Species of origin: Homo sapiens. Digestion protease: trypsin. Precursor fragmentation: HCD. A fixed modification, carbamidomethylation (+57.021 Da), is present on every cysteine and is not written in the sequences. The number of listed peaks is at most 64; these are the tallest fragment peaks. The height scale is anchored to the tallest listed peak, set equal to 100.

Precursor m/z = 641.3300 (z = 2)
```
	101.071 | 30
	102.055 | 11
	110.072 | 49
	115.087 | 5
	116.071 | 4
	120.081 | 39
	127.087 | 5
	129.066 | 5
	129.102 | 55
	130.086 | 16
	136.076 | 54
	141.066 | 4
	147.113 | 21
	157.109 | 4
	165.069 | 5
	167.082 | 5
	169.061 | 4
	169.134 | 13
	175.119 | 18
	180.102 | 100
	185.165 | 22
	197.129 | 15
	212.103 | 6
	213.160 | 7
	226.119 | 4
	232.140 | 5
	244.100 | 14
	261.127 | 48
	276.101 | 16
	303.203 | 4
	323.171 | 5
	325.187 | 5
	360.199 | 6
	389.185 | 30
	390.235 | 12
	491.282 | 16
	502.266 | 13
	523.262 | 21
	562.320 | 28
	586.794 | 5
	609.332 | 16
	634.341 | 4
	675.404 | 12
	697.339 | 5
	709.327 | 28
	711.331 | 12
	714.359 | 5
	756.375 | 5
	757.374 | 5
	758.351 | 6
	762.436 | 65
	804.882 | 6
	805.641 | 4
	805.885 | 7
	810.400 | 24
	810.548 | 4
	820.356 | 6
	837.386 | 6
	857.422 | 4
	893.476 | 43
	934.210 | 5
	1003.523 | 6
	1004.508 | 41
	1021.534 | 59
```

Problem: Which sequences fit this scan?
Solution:
  LM(+15.99)QMSLATSGVK (99%)

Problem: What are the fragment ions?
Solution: 762.436 [y8] | 1021.534 [y10] | 129.102 [y1-H2O] | 261.127 [b2] | 893.476 [y9] | 1004.508 [y10-NH3] | 389.185 [b3] | 101.071 [immonium Q] | 562.320 [y6] | 147.113 [y1] | 609.332 [precursor-CH4SO++] | 130.086 [y1-NH3] | 491.282 [y5] | 197.129 [b2-CH4SO] | 502.266 [y10-H2O++] | 675.404 [y7] | 390.235 [y4] | 1003.523 [y10-H2O] | 325.187 [b3-CH4SO] | 303.203 [y3]

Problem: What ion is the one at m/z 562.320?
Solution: m/z 562.320 is y6: the last 6 residues (ATSGVK), charge 1+.